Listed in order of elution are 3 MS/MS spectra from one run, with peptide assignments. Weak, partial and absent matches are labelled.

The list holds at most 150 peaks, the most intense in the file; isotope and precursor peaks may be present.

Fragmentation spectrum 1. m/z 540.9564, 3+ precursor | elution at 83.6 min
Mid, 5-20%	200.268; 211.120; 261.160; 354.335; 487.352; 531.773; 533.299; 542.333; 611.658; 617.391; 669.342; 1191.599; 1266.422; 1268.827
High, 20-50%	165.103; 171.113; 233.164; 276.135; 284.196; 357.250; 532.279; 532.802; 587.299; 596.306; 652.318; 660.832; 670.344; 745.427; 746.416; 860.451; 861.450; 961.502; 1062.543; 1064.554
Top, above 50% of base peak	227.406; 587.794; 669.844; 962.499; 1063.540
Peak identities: y6 (745.427); y7 (860.451); y8 (961.502); y9 (1062.543); y9++ (531.773); y11++ (669.342); b2 (171.113); b3 (284.196); y10-NH3++ (587.299); y11-NH3++ (660.832)
First choice: GLIFQTTDEEALRK
Est. probability: 90%
Calculated monoisotopic mass: 1619.8519 Da
Precursor mass error: -2.8 ppm
Matched intensity: 24%
Precursor neutral mass: 1619.847 Da
Order taken from the database: G1-L2, F4-Q5, E9-K14

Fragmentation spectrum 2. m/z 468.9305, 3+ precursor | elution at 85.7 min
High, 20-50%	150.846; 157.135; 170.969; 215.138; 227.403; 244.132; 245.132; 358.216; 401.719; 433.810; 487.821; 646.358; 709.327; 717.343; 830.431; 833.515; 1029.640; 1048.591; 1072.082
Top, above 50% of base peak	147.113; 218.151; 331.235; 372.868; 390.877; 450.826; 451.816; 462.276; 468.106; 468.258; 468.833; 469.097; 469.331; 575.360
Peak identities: y1 (147.113); y2 (218.151); y3 (331.235); y4 (462.276); y5 (575.360); y12++ (646.358); b7 (717.343); b8 (830.431); DK internal (244.132); LM internal (245.132); LLM internal (358.216)
First choice: IDKDTSGLLMIAK
Est. probability: 99%
Calculated monoisotopic mass: 1403.7694 Da
Precursor mass error: +0.2 ppm
Matched intensity: 37%
Precursor neutral mass: 1403.770 Da
Order taken from the database: D2-G7

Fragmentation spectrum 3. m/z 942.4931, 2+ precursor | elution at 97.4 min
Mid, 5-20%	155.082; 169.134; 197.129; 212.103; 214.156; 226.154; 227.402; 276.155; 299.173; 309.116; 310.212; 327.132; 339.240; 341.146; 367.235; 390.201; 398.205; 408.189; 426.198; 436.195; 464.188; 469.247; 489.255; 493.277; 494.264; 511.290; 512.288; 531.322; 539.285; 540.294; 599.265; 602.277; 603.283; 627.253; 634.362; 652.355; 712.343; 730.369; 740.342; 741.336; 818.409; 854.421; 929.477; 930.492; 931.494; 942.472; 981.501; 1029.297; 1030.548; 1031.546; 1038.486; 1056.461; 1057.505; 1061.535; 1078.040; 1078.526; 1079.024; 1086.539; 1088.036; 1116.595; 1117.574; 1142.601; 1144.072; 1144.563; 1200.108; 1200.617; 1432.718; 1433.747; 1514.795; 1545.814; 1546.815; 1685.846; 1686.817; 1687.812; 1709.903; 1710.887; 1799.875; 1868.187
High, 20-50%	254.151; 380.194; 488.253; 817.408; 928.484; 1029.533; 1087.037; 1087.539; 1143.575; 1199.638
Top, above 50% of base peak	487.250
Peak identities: y5 (531.322); y9 (928.484); y10 (1029.533); y11 (1142.601); y12 (1199.638); y15 (1514.795); b3 (299.173); b18 (1709.903)
First choice: ALNASDLGITPANDGSVIR
Est. probability: 45%
Other possibilities: ALNASDIGITPANDGSVIR [45%]
Precursor neutral mass: 1882.972 Da

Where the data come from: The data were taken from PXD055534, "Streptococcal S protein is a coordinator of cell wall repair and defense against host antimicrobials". The sample is from Streptococcus pneumoniae D39. Cells grown in C+Y to OD600 0.2, detergent lysis and sonication, GFP-Trap pull-down; on-bead miST digestion (deoxycholate, chloroacetamide, Trypsin/LysC), SCX desalting; LC-MS/MS on Orbitrap Exploris 480. The sample: strain: D39; material: cell lysate; medium: C+Y medium; time: exponential phase (OD600 0.2); extract: GFP-Trap pull-down. For digestion, trypsin was used. Instrument | Orbitrap Exploris 480.